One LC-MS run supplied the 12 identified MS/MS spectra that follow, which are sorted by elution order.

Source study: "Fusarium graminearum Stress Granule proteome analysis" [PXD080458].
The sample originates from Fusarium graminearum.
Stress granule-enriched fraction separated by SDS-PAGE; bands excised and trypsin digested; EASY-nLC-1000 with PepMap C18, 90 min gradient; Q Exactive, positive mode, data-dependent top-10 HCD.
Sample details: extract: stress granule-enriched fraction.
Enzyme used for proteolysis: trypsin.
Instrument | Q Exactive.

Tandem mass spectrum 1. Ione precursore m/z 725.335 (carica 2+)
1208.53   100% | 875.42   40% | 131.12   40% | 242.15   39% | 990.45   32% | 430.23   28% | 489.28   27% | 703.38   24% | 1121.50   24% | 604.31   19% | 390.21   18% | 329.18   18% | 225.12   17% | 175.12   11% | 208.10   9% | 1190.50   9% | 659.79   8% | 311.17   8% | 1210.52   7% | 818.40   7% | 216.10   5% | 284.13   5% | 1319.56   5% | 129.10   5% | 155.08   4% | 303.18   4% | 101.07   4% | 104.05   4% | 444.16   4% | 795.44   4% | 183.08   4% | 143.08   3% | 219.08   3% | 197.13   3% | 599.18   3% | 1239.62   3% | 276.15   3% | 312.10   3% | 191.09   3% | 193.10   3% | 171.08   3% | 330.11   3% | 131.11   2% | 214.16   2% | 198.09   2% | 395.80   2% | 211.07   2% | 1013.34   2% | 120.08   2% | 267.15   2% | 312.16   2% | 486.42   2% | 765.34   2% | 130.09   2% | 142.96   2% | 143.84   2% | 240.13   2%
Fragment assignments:
Q immonium 101.07
M immonium 104.05
y1 175.12
int SM-CO 191.09
int QS-H2O 198.09
a2 214.16
int QS 216.10
int SM 219.08
b2-NH3 225.12
b2 242.15
y2 303.18
b3-H2O 311.17
b3-NH3 312.16
b3 329.18
y3 390.21
y4 489.28
y5 604.31
y12-H2O²⁺ 659.79
y6 703.38
y7 818.40
y8 875.42
y9 990.45
y10 1121.50
y11 1208.53
y12-NH3 1319.56
Best hit: IQSMDGDVDVSQR
Conf.: 99%
Alternative assignments: none found
Modified residues: none
Chemical formula: C57H96N18O24S
Backbone bonds with an ion: 11 of 12
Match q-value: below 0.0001

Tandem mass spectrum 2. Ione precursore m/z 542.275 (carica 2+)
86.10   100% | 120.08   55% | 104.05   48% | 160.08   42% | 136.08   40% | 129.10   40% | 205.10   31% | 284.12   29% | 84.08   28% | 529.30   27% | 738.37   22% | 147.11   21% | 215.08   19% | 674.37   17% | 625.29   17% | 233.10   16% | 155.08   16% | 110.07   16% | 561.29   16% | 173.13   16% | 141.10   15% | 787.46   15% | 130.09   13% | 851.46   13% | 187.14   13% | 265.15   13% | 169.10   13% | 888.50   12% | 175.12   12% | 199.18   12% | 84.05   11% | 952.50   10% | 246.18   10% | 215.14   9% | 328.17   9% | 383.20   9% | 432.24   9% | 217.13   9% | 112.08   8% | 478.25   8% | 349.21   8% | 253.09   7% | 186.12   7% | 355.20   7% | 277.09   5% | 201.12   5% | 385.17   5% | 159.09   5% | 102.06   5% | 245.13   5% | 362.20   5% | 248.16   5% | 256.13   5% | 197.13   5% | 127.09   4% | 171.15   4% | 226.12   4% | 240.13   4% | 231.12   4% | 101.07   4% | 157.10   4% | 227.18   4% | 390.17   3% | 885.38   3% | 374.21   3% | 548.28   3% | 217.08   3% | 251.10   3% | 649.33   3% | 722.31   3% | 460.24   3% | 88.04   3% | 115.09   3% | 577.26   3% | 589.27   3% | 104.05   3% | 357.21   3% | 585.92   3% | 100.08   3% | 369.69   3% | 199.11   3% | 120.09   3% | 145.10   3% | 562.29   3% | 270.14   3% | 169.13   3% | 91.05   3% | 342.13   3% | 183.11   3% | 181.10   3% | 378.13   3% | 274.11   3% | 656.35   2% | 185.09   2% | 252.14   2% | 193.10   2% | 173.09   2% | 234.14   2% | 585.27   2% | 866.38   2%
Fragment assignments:
E-H2O immonium 84.05
K-NH3 immonium 84.08
L/I immonium 86.10
E immonium 102.06
M immonium 104.05
y1-H2O 129.10
y1-NH3 130.09
y1 147.11
a2 205.10
b2-H2O 215.08
b2 233.10
y2 248.16
b3-H2O 328.17
y3 349.21
y6²⁺ 369.69
int LIM(+15.99) 374.21
int M(+15.99)ET 378.13
int IM(+15.99)E 390.17
y4-H2O 460.24
y4 478.25
y5-CH4SO 561.29
y5 625.29
y6-CH4SO 674.37
y6 738.37
y7-CH4SO 787.46
y7 851.46
y8-CH4SO 888.50
y8 952.50
Best hit: MTLIM(+15.99)ETTK
Conf.: 99%
Alternative assignments: none found
Modified residues: oxidation on M5
Chemical formula: C45H82N10O16S2
Backbone bonds with an ion: 8 of 8
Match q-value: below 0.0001

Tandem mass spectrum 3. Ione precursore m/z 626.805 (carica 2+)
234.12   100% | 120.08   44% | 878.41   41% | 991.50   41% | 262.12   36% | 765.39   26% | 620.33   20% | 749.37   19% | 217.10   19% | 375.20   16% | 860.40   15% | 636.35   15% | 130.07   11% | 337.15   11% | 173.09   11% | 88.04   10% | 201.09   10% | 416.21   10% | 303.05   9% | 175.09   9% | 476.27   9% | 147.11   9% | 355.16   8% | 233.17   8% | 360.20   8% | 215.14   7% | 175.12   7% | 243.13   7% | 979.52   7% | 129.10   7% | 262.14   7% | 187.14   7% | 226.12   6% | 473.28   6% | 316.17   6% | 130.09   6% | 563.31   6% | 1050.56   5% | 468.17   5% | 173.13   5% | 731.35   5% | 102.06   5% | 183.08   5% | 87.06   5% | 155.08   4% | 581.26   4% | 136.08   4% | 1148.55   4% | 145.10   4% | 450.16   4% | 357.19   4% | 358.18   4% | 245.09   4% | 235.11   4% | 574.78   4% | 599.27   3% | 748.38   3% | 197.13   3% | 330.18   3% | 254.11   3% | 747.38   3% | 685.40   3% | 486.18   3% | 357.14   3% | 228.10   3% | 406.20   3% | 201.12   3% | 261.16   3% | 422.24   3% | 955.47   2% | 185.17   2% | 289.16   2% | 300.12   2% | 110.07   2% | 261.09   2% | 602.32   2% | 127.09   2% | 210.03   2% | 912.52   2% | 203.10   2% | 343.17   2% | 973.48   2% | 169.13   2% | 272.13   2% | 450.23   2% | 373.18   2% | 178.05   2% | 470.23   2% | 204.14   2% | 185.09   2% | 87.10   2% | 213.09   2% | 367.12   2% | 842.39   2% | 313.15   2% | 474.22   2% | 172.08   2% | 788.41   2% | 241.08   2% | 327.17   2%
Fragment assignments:
a1 87.06
D immonium 88.04
E immonium 102.06
F immonium 120.08
y1-H2O 129.10
y1-NH3 130.09
y1 147.11
int TL-CO 187.14
int TL-H2O 197.13
int TL 215.14
int FI-CO 233.17
a2 234.12
int IE 243.13
b2-NH3 245.09
int FI 261.16
b2 262.12
y2 262.14
b3-H2O 357.19
b3-NH3 358.18
b3 375.20
y4 476.27
y5 563.31
y6-H2O 602.32
y6 620.33
y7-H2O 731.35
y7 749.37
y8-H2O 860.40
y8 878.41
y9-H2O 973.48
y9 991.50
Best hit: NFIEEGSTLDK
Conf.: 99%
Alternative assignments: none found
Modified residues: none
Chemical formula: C54H85N13O21
Backbone bonds with an ion: 8 of 10
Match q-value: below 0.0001

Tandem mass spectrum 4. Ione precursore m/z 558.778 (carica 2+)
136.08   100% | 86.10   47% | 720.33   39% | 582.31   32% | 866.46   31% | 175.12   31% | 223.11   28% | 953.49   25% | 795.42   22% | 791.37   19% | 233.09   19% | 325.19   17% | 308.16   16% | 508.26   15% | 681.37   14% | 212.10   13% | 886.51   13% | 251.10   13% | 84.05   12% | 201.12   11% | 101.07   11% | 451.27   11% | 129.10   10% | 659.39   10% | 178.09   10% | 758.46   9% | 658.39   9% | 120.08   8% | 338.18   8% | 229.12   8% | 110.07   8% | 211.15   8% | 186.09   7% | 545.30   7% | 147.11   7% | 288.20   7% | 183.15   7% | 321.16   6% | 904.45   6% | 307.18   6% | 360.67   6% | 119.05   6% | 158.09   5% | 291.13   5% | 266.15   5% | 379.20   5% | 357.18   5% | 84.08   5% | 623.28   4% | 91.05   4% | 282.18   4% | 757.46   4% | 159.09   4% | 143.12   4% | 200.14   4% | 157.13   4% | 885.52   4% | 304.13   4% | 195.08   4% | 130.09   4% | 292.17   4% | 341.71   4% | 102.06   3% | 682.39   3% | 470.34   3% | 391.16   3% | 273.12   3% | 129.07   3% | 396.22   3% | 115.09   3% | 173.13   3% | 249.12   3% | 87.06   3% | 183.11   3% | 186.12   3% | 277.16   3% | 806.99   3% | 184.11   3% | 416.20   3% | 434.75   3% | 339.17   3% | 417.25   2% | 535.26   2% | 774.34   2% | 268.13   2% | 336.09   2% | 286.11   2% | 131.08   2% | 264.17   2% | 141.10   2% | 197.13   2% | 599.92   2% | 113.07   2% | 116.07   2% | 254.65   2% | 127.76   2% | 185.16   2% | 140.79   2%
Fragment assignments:
L/I immonium 86.10
N immonium 87.06
Y immonium 136.08
y1-NH3 158.09
y1 175.12
int AN 186.09
a2 223.11
b2-H2O 233.09
b2 251.10
int SAN 273.12
int IY 277.16
b3-H2O 304.13
y2-NH3 321.16
y2 338.18
int ANVM 416.20
y3 451.27
b5 535.26
y4 582.31
y5 681.37
y6 795.42
y7 866.46
y8 953.49
Best hit: YSANVMIYR
Conf.: 99%
Alternative assignments: none found
Modified residues: none
Chemical formula: C50H77N13O14S
Backbone bonds with an ion: 8 of 8
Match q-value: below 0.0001
Probably mixed in: VEQVLQEIR [z=2] - b2 229.12, y2 288.20, b3 357.18, y3 417.25, y4 545.30, y5 658.39, y6 757.46, y7 885.52

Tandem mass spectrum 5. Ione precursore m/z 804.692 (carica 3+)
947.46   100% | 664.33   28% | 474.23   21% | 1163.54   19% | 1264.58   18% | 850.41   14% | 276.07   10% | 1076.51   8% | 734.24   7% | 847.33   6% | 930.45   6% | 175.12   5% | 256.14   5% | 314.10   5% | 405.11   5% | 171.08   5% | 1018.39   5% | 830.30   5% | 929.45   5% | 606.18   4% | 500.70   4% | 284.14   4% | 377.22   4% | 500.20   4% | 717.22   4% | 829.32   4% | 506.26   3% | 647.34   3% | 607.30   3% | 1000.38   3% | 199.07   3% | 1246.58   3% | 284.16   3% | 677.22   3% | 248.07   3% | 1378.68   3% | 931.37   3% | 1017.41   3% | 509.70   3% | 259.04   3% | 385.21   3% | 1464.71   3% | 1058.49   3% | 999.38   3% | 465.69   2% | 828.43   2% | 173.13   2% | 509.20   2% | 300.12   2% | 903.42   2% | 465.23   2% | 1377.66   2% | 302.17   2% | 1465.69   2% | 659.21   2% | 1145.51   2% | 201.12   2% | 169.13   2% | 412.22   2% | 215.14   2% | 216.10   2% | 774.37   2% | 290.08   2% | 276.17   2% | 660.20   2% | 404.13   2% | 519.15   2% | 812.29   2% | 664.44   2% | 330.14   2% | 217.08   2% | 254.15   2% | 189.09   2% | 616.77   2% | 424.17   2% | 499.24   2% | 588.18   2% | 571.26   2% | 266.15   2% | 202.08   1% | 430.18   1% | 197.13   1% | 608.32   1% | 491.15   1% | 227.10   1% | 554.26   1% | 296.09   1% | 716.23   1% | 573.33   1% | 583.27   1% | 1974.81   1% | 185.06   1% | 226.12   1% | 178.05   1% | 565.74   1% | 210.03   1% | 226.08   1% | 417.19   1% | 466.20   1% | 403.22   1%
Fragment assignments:
int TS-H2O 171.08
int SL-CO 173.13
y1 175.12
int TS 189.09
int LT-H2O 197.13
int SE-H2O 199.07
int SL 201.12
int NS 202.08
int LT 215.14
int SAG 216.10
int SE 217.08
int EP 227.10
a2 248.07
int PW-CO 256.14
b2 276.07
y2 276.17
int PW 284.14
int LTS-H2O 284.16
int C(+57.02)E 290.08
int LTS 302.17
int NSAG 330.14
y3 377.22
int TSLT 403.22
int C(+57.02)EN 404.13
b3 405.11
y7-NH3²⁺ 417.19
y8-H2O²⁺ 465.23
y8²⁺ 474.23
a4 491.15
y4 506.26
b4 519.15
int PWGTE 571.26
b5-H2O 588.18
b5 606.18
y5 607.30
b6-H2O 659.21
b6-NH3 660.20
y6 664.33
b6 677.22
b7-H2O 716.23
b7-NH3 717.22
b7 734.24
y14-H2O²⁺ 774.37
b8-H2O 829.32
b8-NH3 830.30
b8 847.33
y7 850.41
y8-H2O 929.45
y8 947.46
b10-NH3 1018.39
y9-H2O 1058.49
y9 1076.51
y10-H2O 1145.51
y10 1163.54
y11-H2O 1246.58
y11 1264.58
y12 1377.66
y13 1464.71
Best hit: DC(+57.02)ENSAGLTSLTSEPWGTETTR
Conf.: 99%
Alternative assignments: none found
Modified residues: carbamidomethylation on C2
Chemical formula: C98H154N28O41S
Backbone bonds with an ion: 20 of 21
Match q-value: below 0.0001

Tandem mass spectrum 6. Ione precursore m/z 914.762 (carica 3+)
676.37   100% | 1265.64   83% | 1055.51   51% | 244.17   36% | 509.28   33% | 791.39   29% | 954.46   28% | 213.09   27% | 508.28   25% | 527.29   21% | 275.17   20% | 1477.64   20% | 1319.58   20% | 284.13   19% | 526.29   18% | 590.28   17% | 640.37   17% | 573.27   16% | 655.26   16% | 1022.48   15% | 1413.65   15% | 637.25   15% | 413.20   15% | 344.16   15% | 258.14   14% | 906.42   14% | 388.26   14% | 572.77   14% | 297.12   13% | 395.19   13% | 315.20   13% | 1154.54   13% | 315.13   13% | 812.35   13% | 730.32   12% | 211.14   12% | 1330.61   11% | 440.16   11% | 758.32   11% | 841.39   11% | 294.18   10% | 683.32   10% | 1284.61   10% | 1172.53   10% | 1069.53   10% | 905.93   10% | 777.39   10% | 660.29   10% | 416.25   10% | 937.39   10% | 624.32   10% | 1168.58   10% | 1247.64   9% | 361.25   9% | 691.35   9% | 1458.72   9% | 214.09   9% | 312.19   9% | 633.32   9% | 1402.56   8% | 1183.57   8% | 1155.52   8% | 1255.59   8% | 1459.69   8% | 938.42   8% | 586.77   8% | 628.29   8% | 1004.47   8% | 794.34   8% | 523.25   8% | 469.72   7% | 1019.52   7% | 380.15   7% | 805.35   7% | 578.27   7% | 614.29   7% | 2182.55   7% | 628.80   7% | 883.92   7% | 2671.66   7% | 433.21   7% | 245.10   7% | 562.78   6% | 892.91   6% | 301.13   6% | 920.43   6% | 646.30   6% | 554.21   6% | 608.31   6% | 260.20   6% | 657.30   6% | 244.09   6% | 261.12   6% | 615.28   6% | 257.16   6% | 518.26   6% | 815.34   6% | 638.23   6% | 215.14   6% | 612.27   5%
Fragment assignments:
y2 244.17
int PDA 284.13
int PLT-H2O 294.18
int PLT 312.19
y3 315.20
int TYD 380.15
y4 416.25
b6-H2O 523.25
int PLTYD 590.28
y11-H2O²⁺ 624.32
y11²⁺ 633.32
y6 676.37
int PDAVYH 683.32
b14-H2O²⁺ 730.32
y7 791.39
b8 841.39
y8 954.46
y9 1055.51
y10 1168.58
y11-H2O 1247.64
y11 1265.64
b13 1330.61
b14-CH4SO 1413.65
b14 1477.64
Best hit: GTPDAVYHGPTSFM(+15.99)PLTYDPYTAPK
Conf.: 90%
Alternative assignments: none found
Modified residues: oxidation on M14
Chemical formula: C126H180N28O39S
Backbone bonds with an ion: 11 of 24
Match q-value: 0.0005

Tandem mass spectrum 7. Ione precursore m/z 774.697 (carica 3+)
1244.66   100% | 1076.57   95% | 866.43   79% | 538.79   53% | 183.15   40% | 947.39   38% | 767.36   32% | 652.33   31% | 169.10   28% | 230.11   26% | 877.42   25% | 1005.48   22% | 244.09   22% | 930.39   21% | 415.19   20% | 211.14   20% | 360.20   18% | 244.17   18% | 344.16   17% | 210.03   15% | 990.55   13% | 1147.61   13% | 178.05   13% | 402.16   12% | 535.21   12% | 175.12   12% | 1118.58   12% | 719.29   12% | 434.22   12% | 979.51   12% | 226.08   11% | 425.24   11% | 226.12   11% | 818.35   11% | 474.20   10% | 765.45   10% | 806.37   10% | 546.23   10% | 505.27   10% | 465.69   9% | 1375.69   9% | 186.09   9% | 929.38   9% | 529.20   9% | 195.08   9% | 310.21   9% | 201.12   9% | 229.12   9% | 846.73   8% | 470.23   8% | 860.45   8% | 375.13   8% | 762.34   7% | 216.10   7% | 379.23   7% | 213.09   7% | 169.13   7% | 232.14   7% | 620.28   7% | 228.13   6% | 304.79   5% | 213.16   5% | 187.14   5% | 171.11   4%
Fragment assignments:
int PA 169.10
int PI-CO 183.15
int NA 186.09
int PI 211.14
b2-NH3 213.09
int IV 213.16
int NE-CO 216.10
int NE-H2O 226.08
b2 230.11
int NE 244.09
int PIV 310.21
b3 344.16
int NEM 375.13
int PAPI 379.23
int SANE 402.16
b4 415.19
int PIVD 425.24
y4 434.22
y5 505.27
b5-NH3 529.20
y10²⁺ 538.79
b5 546.23
y6 652.33
y7 767.36
b8 818.35
y8 866.43
b9-H2O 929.38
b9 947.39
y9 979.51
y10 1076.57
y11 1147.61
y12 1244.66
y13 1375.69
Best hit: TQNAMSANEMPAPIVDFATGEK
Conf.: 99%
Alternative assignments: none found
Modified residues: none
Chemical formula: C98H156N26O35S2
Backbone bonds with an ion: 15 of 21
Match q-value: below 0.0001

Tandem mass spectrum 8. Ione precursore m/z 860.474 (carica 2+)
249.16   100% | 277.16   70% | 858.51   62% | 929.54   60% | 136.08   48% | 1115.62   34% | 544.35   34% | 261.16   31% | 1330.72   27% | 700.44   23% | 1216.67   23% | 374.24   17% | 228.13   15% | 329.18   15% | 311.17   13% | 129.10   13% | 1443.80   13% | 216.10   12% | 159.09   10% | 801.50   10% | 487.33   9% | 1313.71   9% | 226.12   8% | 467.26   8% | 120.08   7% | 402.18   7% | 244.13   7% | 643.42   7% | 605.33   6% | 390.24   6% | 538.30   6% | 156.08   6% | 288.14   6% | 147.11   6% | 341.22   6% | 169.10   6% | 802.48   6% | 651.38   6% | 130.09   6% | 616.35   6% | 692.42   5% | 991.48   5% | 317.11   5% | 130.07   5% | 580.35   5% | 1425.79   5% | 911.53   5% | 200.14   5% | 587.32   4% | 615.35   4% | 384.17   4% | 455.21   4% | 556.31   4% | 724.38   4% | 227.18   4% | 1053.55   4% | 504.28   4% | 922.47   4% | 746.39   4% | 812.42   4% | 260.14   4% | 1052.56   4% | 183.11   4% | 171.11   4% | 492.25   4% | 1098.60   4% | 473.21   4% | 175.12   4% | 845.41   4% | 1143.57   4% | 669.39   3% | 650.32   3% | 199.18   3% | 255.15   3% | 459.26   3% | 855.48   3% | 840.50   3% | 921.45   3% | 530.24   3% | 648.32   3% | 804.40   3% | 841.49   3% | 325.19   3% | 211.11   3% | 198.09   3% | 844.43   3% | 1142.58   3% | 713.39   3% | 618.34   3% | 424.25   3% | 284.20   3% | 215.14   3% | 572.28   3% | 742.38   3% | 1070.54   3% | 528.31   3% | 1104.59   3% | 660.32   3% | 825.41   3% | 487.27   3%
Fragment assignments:
y1-H2O 129.10
y1-NH3 130.09
Y immonium 136.08
y1 147.11
W immonium 159.09
int GL 171.11
int NT-H2O 198.09
int II-CO 199.18
int IN-CO 200.14
int NT 216.10
int II 227.18
int IN 228.13
y2-NH3 244.13
a2 249.16
int TW-CO 260.14
y2 261.16
b2 277.16
int GLI 284.20
int TW 288.14
int INT-H2O 311.17
int INT 329.18
int IIN 341.22
y3 374.24
int NTW-H2O 384.17
b3 390.24
int NTW 402.18
int NTWA 473.21
y4 487.33
b4 504.28
y5 544.35
b5-H2O 587.32
b5 605.33
y6 643.42
y7 700.44
y8 801.50
y9-H2O 840.50
y9-NH3 841.49
b7-NH3 845.41
y9 858.51
y10-H2O 911.53
y10 929.54
y11-NH3 1098.60
y11 1115.62
y12 1216.67
y13 1330.72
y14-H2O 1425.79
y14 1443.80
Best hit: YIINTWAGTGVGLINK
Conf.: 99%
Alternative assignments: none found
Modified residues: none
Chemical formula: C80H126N20O22
Backbone bonds with an ion: 14 of 15
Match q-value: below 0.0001

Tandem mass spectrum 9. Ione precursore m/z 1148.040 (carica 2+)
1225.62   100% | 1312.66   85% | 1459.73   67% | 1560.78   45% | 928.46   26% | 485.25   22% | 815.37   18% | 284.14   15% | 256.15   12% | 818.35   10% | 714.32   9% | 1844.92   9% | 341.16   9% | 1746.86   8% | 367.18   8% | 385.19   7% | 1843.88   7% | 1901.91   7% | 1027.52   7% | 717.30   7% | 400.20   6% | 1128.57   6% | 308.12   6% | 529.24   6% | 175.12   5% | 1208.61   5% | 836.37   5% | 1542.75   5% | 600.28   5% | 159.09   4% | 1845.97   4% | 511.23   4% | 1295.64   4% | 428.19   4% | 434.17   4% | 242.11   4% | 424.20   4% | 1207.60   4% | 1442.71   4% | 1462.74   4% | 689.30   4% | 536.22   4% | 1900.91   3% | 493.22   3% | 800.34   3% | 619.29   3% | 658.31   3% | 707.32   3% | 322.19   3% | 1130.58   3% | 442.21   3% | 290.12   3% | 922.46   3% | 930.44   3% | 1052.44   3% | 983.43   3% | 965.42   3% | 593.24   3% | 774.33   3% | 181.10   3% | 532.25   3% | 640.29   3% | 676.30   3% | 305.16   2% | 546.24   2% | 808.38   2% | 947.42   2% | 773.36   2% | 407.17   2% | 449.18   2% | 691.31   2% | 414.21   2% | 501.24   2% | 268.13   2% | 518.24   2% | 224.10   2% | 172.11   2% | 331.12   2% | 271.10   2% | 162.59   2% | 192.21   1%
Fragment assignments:
W immonium 159.09
y1 175.12
int SGP-H2O 224.10
int SGP 242.11
int PW-CO 256.15
int PW 284.14
b3-H2O 290.12
y2-NH3 305.16
b3 308.12
y2 322.19
int TND 331.12
int GPW 341.16
int PWT-H2O 367.18
int PWT 385.19
int SGPW 428.19
b5-H2O 434.17
int GPWT 442.21
y3 485.25
y4 600.28
int PWTFS 619.29
y5 714.32
b7-H2O 717.30
y6 815.37
b8-H2O 818.35
b8 836.37
y15²⁺ 922.46
y7 928.46
b9-H2O 965.42
b9 983.43
y8 1027.52
b10-H2O 1052.44
y9 1128.57
y10 1225.62
y11-NH3 1295.64
y11 1312.66
y12-NH3 1442.71
y12 1459.73
y13-H2O 1542.75
y13 1560.78
y14 1746.86
y16 1900.91
y16 13C 1901.91
Best hit: SGYSGPWTFSPTVLTNDYFR
Conf.: 99%
Alternative assignments: none found
Modified residues: none
Chemical formula: C107H147N25O32
Backbone bonds with an ion: 17 of 19
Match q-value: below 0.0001

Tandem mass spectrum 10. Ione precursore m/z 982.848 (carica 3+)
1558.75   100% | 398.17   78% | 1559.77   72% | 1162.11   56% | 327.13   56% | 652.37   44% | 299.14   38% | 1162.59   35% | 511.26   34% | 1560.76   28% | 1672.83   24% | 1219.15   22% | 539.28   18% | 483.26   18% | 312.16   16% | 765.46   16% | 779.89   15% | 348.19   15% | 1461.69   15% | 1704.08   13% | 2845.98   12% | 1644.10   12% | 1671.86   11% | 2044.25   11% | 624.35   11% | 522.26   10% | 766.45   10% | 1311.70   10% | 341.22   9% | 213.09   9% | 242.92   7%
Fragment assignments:
int PD 213.09
a2 299.14
int PDV 312.16
b2 327.13
int LNI 341.22
int YAL 348.19
b3 398.17
a4 483.26
b4 511.26
int PDVLN 539.28
b5 624.35
int PDVLNI 652.37
y14²⁺ 779.89
y21²⁺ 1162.11
b10 1162.59
y13 1461.69
y14 1558.75
y15 1671.86
Best hit: YYALIPDVLNILPPIKDTQDSDDLSK
Conf.: 90%
Alternative assignments: none found
Modified residues: none
Chemical formula: C134H212N30O44
Backbone bonds with an ion: 8 of 25
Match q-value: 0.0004

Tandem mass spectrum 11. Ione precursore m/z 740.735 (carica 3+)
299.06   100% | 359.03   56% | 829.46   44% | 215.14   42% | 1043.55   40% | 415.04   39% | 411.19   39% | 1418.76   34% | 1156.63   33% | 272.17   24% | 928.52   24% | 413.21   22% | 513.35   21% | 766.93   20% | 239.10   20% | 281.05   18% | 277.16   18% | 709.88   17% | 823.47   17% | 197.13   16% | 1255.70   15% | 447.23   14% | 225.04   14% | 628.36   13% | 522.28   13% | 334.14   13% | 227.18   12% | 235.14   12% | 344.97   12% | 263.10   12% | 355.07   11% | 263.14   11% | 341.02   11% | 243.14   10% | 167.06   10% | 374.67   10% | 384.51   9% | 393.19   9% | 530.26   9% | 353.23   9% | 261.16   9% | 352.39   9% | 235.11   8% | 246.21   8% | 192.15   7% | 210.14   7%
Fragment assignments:
a2 215.14
int II 227.18
int DF-CO 235.11
int YV-CO 235.14
b2 243.14
int FI 261.16
int DF 263.10
int YV 263.14
y2 272.17
int IY 277.16
int ADF 334.14
b4-H2O 411.19
int LADF 447.23
y4 513.35
y10²⁺ 522.28
y12²⁺ 628.36
y13²⁺ 709.88
y8 829.46
y9 928.52
y10 1043.55
y11 1156.63
y12 1255.70
y13 1418.76
Best hit: ELADFIIYVIDVSGGDKIPR
Conf.: 90%
Alternative assignments: none found
Modified residues: none
Chemical formula: C102H162N24O31
Backbone bonds with an ion: 9 of 19
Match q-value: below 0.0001

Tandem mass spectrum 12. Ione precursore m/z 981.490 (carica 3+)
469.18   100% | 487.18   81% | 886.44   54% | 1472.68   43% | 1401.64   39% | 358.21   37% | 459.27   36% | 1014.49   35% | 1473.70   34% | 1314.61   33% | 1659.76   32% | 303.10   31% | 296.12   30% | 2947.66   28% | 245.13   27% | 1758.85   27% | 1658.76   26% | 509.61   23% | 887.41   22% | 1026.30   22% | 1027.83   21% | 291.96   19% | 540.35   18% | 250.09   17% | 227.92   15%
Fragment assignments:
int PF 245.13
b2 303.10
int LPF 358.21
y4 459.27
b4-H2O 487.18
y8 886.44
y9 1014.49
y12 1314.61
y13 1401.64
y14 1472.68
y16 1658.76
y16 13C 1659.76
Best hit: (+42.01)-METTLPLPFLVSVASANDQPTNDGLNR
Conf.: 90%
Alternative assignments: none found
Modified residues: acetylation on the N-terminus
Chemical formula: C127H204N34O44S
Backbone bonds with an ion: 8 of 26
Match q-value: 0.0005